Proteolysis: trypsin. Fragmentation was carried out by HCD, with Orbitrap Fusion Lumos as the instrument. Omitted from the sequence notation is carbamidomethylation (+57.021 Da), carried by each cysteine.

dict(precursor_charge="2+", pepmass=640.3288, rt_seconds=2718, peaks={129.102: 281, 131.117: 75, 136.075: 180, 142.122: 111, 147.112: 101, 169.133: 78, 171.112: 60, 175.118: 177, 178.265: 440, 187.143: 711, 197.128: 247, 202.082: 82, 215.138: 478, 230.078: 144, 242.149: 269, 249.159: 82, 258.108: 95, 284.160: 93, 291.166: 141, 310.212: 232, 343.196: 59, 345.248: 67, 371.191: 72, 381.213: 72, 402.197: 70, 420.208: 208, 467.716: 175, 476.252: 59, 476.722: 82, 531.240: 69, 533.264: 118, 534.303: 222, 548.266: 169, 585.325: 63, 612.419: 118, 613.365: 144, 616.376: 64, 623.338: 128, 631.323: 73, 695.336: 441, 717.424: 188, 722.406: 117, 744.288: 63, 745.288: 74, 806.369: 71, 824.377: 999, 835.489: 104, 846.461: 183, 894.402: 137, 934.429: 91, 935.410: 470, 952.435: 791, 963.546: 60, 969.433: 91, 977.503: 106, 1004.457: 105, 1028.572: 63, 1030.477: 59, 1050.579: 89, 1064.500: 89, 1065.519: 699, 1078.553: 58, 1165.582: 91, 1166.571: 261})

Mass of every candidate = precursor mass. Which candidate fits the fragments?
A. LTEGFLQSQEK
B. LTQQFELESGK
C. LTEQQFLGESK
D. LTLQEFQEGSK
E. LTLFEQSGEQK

D, sequence LTLQEFQEGSK.

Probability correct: 99%
Fragment matches:
* 824.377 = y7
* 952.435 = y8
* 187.143 = a2
* 1065.519 = y9
* 215.138 = b2
* 935.410 = y8-NH3
* 695.336 = y6
* 129.102 = y1-H2O
* 242.149 = int LQ
* 1166.571 = y10
* 197.128 = b2-H2O
* 310.212 = b3-H2O
* 420.208 = y4
* 467.716 = y8-H2O 2+
* 548.266 = y5
* 291.166 = y3
* 533.264 = y9 2+
* 147.112 = y1
* 258.108 = int QE
* 934.429 = y8-H2O
* 476.722 = y8 2+
* 631.323 = parent-H2O 2+
* 371.191 = int LQE
* 806.369 = y7-H2O
* 402.197 = y4-H2O
* 531.240 = y5-NH3
* 585.325 = b5
* 343.196 = int TLQ